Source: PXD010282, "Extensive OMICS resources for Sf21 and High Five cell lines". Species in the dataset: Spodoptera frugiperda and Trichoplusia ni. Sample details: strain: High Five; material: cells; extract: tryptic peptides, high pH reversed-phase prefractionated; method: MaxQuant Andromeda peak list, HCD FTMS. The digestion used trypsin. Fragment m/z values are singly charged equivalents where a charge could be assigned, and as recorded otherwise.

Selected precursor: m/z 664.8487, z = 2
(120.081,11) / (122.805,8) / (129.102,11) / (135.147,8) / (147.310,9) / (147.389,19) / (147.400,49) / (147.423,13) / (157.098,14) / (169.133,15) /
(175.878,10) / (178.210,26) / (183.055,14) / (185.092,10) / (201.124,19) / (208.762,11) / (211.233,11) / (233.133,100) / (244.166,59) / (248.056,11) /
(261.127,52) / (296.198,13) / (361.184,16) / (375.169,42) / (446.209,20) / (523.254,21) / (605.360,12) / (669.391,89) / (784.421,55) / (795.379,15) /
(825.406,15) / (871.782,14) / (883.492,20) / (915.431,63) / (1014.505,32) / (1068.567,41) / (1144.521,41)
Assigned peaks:
y2 +PK 244.17
y7 669.39
y8 +D 784.42
y9 +V 883.49
y11 +NA 1068.57
b2 +M[Oxidation]L 261.13
b3 +N 375.17
b4 +A 446.21
y1-H2O 129.10
a2 233.13
Best candidate: M[Oxidation]LNAVDPAASVPK
Probability correct: 0.99
Modifications: oxidation on M1 | Chemical formula: C57H97N15O19S | Precursor mass error: +1.7 ppm | Share of listed intensity explained: 49% | Taxon: Trichoplusia ni